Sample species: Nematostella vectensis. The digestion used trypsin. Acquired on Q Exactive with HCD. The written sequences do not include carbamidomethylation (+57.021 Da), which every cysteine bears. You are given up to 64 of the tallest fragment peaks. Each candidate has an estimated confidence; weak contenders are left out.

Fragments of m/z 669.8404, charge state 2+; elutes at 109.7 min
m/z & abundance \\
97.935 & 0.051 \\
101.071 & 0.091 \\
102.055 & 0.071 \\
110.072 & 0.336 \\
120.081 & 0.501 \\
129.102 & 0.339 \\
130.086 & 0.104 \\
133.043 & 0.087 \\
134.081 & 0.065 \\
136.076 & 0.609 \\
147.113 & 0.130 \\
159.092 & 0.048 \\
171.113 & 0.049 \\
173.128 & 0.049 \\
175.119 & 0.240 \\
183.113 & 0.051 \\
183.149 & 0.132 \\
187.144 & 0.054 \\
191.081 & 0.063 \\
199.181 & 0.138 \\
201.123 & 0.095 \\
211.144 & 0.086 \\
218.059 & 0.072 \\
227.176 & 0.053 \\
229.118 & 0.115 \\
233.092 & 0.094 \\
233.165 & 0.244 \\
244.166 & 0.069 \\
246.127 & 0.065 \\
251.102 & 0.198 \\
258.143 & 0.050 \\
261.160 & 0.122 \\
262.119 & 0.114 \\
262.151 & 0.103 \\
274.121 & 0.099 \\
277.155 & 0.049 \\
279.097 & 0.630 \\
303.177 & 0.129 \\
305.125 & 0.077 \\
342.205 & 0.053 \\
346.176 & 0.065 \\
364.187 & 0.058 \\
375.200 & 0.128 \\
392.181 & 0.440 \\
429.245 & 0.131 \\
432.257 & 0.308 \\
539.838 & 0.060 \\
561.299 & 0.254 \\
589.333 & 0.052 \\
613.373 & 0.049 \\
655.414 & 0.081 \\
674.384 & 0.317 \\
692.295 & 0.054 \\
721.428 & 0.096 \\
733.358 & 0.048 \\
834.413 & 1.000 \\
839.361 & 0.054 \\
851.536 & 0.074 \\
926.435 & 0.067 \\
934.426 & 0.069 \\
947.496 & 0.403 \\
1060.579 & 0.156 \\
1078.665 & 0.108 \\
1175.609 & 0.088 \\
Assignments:
- immonium E, 102.055
- immonium C(cam), 133.043
- immonium Y, 136.076
- int GL, 171.113
- int LS-CO, 173.128
- y1, 175.119
- int LS-H2O, 183.113
- int LL-CO, 199.181
- int LS, 201.123
- int LL, 227.176
- int DL, 229.118
- int LC-CO, 246.127
- a2, 251.102
- int GLS, 258.143
- y2, 262.151
- int LC, 274.121
- b2, 279.097
- a3, 364.187
- b3, 392.181
- y4, 432.257
- y5, 561.299
- y6, 674.384
- y7, 834.413
- y8, 947.496
- y9, 1060.579
- y10, 1175.609
ID: YDLLCLEGLSR
Confidence in the match: 0.99
Monoisotopic mass: 1337.6649 Da; Precursor error: +1.0 ppm; Intensity explained: 58%; Bond coverage: 9 of 10; Protein's organism: Nematostella vectensis; Neutral mass: 1337.666 Da; Order not shown by the fragments: G8-L9